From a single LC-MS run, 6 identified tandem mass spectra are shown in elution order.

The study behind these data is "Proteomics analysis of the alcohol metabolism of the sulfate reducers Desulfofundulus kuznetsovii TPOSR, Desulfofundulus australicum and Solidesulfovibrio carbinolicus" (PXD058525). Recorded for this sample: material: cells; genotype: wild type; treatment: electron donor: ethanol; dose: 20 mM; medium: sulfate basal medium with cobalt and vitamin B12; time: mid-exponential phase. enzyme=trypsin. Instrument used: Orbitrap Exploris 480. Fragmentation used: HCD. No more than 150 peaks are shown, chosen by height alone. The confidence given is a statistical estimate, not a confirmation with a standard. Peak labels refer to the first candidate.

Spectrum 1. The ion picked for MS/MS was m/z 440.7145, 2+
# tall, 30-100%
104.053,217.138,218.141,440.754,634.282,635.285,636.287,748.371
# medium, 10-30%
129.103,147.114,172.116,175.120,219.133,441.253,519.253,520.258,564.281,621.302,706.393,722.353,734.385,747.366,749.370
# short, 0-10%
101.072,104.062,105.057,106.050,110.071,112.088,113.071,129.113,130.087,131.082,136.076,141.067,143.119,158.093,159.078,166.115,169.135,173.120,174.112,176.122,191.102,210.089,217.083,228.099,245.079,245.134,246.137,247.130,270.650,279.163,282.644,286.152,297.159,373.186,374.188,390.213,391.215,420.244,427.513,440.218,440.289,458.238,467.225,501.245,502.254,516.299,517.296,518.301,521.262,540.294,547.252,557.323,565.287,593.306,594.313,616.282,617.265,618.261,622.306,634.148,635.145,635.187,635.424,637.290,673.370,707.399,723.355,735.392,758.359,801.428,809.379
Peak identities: 112.09 imm R-NH3, 129.11 imm R, 131.08 a2, 136.08 imm Y, 141.07 b2-H2O, 158.09 y1-NH3, 159.08 b2, 175.12 y1, 176.12 y1 13C, 228.10 b3-H2O, 282.64 y4++, 286.15 y2-H2O, 467.23 y3, 547.25 y4-NH3, 564.28 y4, 565.29 y4 13C, 722.35 y6, 723.36 y6 13C, 809.38 y7
What it could be: {"ASSAPYER": "90%"}
Protein match: SGNH/GDSL hydrolase family protein (C3Y92_00185, A0A4P6HF74)
Observed mass: 879.414 Da
Probable co-eluting peptide: MIDESQR [z=2] - 245.13 b2, 390.21 y3, 519.25 y4, 634.28 y5, 747.37 y6

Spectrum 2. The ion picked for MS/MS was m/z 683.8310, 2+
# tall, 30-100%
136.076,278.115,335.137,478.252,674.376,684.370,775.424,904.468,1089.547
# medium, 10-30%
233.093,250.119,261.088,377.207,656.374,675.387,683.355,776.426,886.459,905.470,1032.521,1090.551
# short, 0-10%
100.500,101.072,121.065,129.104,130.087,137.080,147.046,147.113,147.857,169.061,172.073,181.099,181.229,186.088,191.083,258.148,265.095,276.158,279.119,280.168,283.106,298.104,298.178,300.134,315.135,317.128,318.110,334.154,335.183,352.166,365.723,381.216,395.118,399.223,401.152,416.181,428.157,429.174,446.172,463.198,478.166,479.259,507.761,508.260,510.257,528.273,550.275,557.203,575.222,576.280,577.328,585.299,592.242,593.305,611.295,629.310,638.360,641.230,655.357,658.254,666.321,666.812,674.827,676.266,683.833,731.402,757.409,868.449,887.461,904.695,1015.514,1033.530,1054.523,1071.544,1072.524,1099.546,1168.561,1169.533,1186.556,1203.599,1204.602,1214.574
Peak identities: 101.07 imm Q, 129.10 y1-H2O, 130.09 y1-NH3, 136.08 imm Y, 137.08 imm Y 13C, 147.11 y1, 172.07 internal NG, 186.09 internal GQ, 250.12 a2, 258.15 y2-H2O, 261.09 b2-NH3, 276.16 y2, 278.12 b2, 279.12 b2 13C, 280.17 internal TPV-H2O, 298.18 internal TPV, 300.13 internal NGQ, 317.13 b3-H2O, 318.11 b3-NH3, 335.14 b3, 377.21 y3, 399.22 internal TPVT, 416.18 internal GQET, 429.17 internal NGQE, 446.17 b4-NH3, 463.20 b4, 478.25 y4, 479.26 y4 13C, 507.76 y9-H2O++, 508.26 y9-H2O++ 13C, 528.27 internal PVTTE, 575.22 b5-NH3, 577.33 y5, 592.24 b5, 593.31 y11-H2O++, 656.37 y6-H2O, 674.38 y6, 674.83 parent-H2O++, 676.27 b6-NH3, 683.83 parent++, 757.41 y7-H2O, 775.42 y7, 776.43 y7 13C, 886.46 y8-H2O, 887.46 y8-H2O 13C, 904.47 y8, 905.47 y8 13C, 1015.51 y9-NH3, 1032.52 y9, 1033.53 y9 13C, 1071.54 y10-H2O, 1072.52 y10-NH3, 1089.55 y10, 1090.55 y10 13C, 1186.56 y11-NH3, 1203.60 y11, 1204.60 y11 13C
What it could be: {"YNGQETPVTTEK": "99%"}
Protein match: DUF4115 domain-containing protein (C3Y92_09955, A0A4P6HNC2)
Observed mass: 1365.647 Da

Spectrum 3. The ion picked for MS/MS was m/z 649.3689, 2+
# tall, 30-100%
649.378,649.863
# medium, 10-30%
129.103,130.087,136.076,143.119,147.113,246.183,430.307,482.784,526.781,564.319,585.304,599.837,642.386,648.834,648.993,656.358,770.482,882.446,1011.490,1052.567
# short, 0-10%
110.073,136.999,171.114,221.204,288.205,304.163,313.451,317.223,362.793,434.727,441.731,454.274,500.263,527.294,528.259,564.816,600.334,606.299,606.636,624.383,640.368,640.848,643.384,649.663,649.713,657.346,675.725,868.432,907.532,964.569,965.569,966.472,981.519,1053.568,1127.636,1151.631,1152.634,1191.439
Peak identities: 110.07 imm H, 129.10 y1-H2O, 130.09 y1-NH3, 136.08 imm Y, 143.12 a2, 147.11 y1, 171.11 b2, 246.18 y2, 317.22 y3, 430.31 y4, 434.73 b8++, 454.27 y8++, 482.78 y9++, 500.26 a5, 526.78 b10++, 528.26 b5, 564.32 y10++, 564.82 y10++ 13C, 599.84 y11++, 600.33 y11++ 13C, 624.38 y6-H2O, 640.37 parent-H2O++, 640.85 parent-NH3++, 642.39 y6, 656.36 b6, 770.48 y7, 868.43 b8, 907.53 y8, 964.57 y9, 965.57 y9 13C, 981.52 b9, 1052.57 b10, 1053.57 b10 13C, 1127.64 y10, 1151.63 b11, 1152.63 b11 13C
What it could be: {"VAYGHKPDLAVK": "99%"}
Protein match: Nitrate reductase (C3Y92_14625, A0A4P6HMH5)
Observed mass: 1296.723 Da

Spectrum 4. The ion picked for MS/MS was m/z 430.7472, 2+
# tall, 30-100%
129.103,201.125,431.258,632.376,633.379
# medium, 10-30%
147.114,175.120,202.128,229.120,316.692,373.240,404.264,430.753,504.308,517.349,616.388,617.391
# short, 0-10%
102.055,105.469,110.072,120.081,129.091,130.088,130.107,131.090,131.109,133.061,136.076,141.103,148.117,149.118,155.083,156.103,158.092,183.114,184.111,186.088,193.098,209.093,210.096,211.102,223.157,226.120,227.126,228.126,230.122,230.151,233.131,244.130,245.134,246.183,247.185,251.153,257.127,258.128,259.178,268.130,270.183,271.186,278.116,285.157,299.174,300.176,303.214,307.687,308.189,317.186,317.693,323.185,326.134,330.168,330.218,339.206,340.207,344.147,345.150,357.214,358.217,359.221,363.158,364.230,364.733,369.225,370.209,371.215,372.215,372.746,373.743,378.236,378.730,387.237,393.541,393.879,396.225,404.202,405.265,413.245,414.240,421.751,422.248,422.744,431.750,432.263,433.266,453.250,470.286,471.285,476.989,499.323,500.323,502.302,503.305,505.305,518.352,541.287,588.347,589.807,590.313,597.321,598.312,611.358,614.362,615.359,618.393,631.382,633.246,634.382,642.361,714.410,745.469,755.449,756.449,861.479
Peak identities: 158.09 y1-NH3, 175.12 y1, 201.13 a2, 202.13 a2 13C, 229.12 b2, 230.12 b2 13C, 230.15 internal TK, 259.18 y4++, 303.21 y2, 307.69 y5-H2O++, 316.69 y5++, 326.13 b3-H2O, 330.17 internal DLT, 344.15 b3, 345.15 b3 13C, 364.23 y6-H2O++, 387.24 y3-NH3, 404.26 y3, 405.27 y3 13C, 500.32 y4-NH3, 517.35 y4, 518.35 y4 13C, 614.36 y5-H2O, 632.38 y5, 633.38 y5 13C, 634.38 y5 13C2
What it could be: {"DIDLTKR": "98%"}
Protein match: 30S ribosomal protein S1 (C3Y92_12240, A0A4P6HRL5)
Observed mass: 859.480 Da

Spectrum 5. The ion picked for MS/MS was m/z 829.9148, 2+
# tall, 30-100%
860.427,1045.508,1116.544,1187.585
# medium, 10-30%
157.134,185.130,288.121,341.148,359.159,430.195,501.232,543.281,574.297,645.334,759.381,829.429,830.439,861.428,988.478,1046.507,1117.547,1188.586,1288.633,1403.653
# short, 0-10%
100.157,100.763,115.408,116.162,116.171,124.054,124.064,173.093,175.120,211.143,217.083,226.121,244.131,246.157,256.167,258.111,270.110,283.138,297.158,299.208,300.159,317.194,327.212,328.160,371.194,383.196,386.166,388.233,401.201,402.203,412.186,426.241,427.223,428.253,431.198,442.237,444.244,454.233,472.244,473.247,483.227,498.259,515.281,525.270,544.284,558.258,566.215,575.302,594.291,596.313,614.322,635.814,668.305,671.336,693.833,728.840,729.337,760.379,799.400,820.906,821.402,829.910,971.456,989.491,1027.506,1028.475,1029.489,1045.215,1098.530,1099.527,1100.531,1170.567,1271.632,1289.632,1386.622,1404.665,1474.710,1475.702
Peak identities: 157.13 a2, 173.09 internal TA, 175.12 y1, 185.13 b2, 217.08 internal DT, 226.12 internal TAA-H2O, 244.13 internal TAA, 246.16 y2, 256.17 b3, 258.11 internal AGE, 270.11 internal ADT-H2O, 288.12 internal ADT, 300.16 internal IAD, 317.19 y3, 359.16 internal ADTA, 371.19 b4, 388.23 y4, 454.23 b5-H2O, 472.24 b5, 473.25 b5 13C, 525.27 b6-H2O, 543.28 b6, 544.28 b6 13C, 574.30 y6, 575.30 y6 13C, 594.29 y13++, 596.31 b7-H2O, 614.32 b7, 635.81 y14-H2O++, 645.33 y7, 671.34 b8, 728.84 y16-H2O++, 729.34 y16-H2O++ 13C, 759.38 y8, 760.38 y8 13C, 799.40 b9, 820.91 parent-H2O++, 821.40 parent-H2O++ 13C, 829.91 parent++, 860.43 y9, 861.43 y9 13C, 971.46 y10-NH3, 988.48 y10, 1027.51 y11-H2O, 1028.48 y11-NH3, 1045.51 y11, 1046.51 y11 13C, 1098.53 y12-H2O, 1099.53 y12-NH3, 1100.53 y12-NH3 13C, 1116.54 y12, 1117.55 y12 13C, 1170.57 y13-NH3, 1187.59 y13, 1188.59 y13 13C, 1288.63 y14, 1289.63 y14 13C, 1386.62 y15-NH3, 1403.65 y15, 1404.67 y15 13C, 1474.71 y16, 1475.70 y16 13C
What it could be: {"AIADTAAGQTNAGEAAAR": "99%"}
Protein match: Methyl-accepting chemotaxis protein (C3Y92_16180, A0A4P6HPR1)
Observed mass: 1657.815 Da

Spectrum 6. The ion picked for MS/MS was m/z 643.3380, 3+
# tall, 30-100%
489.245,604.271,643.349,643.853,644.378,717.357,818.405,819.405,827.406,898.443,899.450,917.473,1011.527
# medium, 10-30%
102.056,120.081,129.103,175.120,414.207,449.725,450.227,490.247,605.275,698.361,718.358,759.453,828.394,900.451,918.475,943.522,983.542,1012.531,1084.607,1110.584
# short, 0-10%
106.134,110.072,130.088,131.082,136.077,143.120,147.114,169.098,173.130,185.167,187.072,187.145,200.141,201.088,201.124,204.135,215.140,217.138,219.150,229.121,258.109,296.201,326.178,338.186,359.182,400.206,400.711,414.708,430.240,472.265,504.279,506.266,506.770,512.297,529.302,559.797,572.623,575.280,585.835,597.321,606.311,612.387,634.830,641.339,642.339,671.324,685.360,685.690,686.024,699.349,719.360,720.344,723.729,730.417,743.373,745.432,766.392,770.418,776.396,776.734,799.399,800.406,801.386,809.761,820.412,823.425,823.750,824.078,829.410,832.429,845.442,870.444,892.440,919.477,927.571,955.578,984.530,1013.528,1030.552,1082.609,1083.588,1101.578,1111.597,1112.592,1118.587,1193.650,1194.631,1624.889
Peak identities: 102.06 imm E, 120.08 b2-NH3++, 173.13 internal VT-CO, 175.12 y1, 187.07 internal EG, 187.15 internal TL-CO, 201.09 internal AE, 201.12 internal VT, 215.14 internal TL, 229.12 internal LD, 258.11 internal QE, 359.18 y6++, 414.21 b8++, 414.71 b8++ 13C, 449.73 b9++, 450.23 b9++ 13C, 489.25 y4, 490.25 y4 13C, 506.27 b10++, 506.77 b10++ 13C, 512.30 b5, 597.32 b12-H2O++, 604.27 y5, 605.28 y5 13C, 641.34 b6, 642.34 b6 13C, 698.36 b7, 699.35 y6-H2O, 717.36 y6, 718.36 y6 13C, 719.36 y6 13C2, 818.41 y7, 819.41 y7 13C, 820.41 y7 13C2, 827.41 b8, 828.39 y16-NH3++, 870.44 a9, 898.44 b9, 899.45 b9 13C, 900.45 b9 13C2, 917.47 y8, 918.48 y8 13C, 919.48 y8 13C2, 1011.53 b10, 1012.53 b10 13C, 1013.53 b10 13C2, 1030.55 y9, 1083.59 y10-H2O
What it could be: {"VRNAAEGEAIVTLDGQER": "99%"}
Protein match: Phenylalanine--tRNA ligase beta subunit (pheT, A0A4V0YR52)
Observed mass: 1926.992 Da